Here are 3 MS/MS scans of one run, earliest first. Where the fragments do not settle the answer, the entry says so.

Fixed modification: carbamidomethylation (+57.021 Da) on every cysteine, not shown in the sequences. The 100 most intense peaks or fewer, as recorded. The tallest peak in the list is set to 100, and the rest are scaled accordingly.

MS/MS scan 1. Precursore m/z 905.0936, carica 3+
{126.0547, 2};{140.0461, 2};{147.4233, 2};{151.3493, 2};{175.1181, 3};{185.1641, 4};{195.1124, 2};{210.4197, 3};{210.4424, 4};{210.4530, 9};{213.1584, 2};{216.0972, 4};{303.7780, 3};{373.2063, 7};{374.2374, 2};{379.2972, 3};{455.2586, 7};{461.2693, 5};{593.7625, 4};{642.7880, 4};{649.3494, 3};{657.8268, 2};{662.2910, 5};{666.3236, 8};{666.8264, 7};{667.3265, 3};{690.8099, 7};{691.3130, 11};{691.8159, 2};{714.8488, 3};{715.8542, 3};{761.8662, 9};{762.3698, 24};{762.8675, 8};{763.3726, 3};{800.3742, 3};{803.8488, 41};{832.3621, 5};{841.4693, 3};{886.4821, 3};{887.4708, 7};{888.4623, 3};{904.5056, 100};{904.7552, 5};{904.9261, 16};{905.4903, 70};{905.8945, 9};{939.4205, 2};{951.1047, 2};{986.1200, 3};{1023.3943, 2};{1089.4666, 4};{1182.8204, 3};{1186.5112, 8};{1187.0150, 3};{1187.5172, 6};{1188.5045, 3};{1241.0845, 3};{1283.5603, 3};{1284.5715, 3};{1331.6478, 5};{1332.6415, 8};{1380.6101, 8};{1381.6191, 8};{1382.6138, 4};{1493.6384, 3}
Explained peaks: 762.3698 is y6+; 1089.4666 is y9+; 1186.5112 is y10+; 593.7625 is y10++; 1283.5603 is y11+; 1380.6101 is y12+; 690.8099 is y12++; 213.1584 is b2+; 1331.6478 is b11+; 666.3236 is b11++; 714.8488 is b12++; 657.8268 is b11-NH3++; 185.1641 is a2+; 666.8264 is b11++ M+1; 667.3265 is b11++ M+2; 691.3130 is y12++ M+1; 691.8159 is y12++ M+2; 763.3726 is y6+ M+1; 1187.5172 is y10+ M+1; 1284.5715 is y11+ M+1; 1332.6415 is b11+ M+1; 1381.6191 is y12+ M+1; 1382.6138 is y12+ M+2
Suggested sequence: VIQWATHHKDDPPPPDDDENKEK as its M+2 isotope (strong)
Chemical formula: C118H175N33O41
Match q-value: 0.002

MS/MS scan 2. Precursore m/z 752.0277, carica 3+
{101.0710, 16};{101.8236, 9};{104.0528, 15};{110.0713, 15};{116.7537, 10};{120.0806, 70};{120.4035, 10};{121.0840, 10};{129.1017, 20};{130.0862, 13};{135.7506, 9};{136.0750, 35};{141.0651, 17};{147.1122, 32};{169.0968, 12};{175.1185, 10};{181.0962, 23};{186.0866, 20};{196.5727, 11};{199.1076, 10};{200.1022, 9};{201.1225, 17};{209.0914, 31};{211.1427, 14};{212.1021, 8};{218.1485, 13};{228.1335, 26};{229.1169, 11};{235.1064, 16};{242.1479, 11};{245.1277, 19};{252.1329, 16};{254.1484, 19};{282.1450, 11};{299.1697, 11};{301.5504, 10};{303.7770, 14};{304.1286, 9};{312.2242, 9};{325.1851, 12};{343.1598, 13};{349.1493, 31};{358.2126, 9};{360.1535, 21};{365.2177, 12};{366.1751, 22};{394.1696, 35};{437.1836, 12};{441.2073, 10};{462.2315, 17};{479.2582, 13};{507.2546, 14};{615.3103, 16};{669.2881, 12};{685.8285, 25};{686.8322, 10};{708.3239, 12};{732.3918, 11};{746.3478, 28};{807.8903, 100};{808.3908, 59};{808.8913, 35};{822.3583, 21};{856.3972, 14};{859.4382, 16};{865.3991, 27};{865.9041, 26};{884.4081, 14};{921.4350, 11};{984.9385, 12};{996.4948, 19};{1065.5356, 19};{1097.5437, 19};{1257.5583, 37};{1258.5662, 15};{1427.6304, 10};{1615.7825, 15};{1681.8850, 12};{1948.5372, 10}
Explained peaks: 147.1122 is y1+; 218.1485 is y2+; 365.2177 is y3+; 615.3103 is y5+; 746.3478 is y6+; 859.4382 is y7+; 996.4948 is y8+; 1097.5437 is y9+; 1257.5583 is y10+; 685.8285 is y11++; 807.8903 is y13++; 865.3991 is y14++; 884.4081 is b8+; 129.1017 is y1-H2O+; 130.0862 is y1-NH3+; 201.1225 is y2-NH3+; 856.3972 is y14-H2O++; 209.0914 is b2-H2O+; 394.1696 is b4-H2O+; 507.2546 is b5-H2O+; 199.1076 is a2+; 169.0968 is int. PA; 186.0866 is int. AN; 228.1335 is int. NI; 229.1169 is int. ID; 235.1064 is int. SF; 245.1277 is int. PF; 299.1697 is int. ANI; 343.1598 is int. NID; 358.2126 is int. PFL; 360.1535 is int. DPF; 104.0528 is M immonium; 110.0713 is H immonium; 120.0806 is F immonium; 136.0750 is Y immonium; 121.0840 is F immonium M+1; 808.3908 is y13++ M+1; 808.8913 is y13++ M+2; 865.9041 is y14++ M+1; 1258.5662 is y10+ M+1
Suggested sequence: EPANIDPFLCTHIMYSFAK (very strong)
Chemical formula: C103H152N24O29S2
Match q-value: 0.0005
Peptide ends: one end was not made by the enzyme

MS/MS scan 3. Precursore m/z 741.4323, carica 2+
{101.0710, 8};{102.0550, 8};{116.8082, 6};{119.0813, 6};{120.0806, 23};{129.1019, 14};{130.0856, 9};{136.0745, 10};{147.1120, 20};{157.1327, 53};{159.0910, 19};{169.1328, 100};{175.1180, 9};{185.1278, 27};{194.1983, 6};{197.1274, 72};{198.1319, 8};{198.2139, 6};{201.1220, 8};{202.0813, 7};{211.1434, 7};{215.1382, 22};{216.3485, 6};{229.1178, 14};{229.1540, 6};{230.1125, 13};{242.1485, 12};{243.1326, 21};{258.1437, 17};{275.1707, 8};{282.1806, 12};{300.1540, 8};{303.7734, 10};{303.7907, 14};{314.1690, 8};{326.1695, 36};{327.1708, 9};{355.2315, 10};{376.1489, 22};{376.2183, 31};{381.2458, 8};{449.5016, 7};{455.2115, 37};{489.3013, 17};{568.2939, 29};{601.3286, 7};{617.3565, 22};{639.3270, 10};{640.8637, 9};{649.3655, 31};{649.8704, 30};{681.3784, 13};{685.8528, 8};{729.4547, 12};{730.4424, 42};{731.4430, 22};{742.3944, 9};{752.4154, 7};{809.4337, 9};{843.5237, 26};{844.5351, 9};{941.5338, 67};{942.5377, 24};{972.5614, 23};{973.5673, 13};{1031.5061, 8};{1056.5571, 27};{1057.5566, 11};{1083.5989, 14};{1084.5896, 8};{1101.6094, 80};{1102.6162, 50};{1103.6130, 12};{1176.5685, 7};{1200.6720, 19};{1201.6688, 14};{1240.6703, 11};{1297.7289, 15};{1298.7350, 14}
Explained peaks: nothing assigned
Suggested sequence: none found

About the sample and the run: The sample was obtained from Actinia fragacea. Proteome survey of the sea anemone Actinia fragacea, comparing the venomous nematocyst extract with four tissues (acrorhagi, tentacles, mesenteric filaments, column) and mucus secretion. Nematocysts were isolated from pooled tentacles of specimen batches, and tissues and mucus were dissected from three specimens, to catalogue toxins, antimicrobial peptides and other bioactive proteins. The sample: extract: SDT buffer protein extract, trypsin digest. The proteins were cleaved with trypsin. For these measurements the instrument was Q Exactive HF and fragmentation was done by HCD.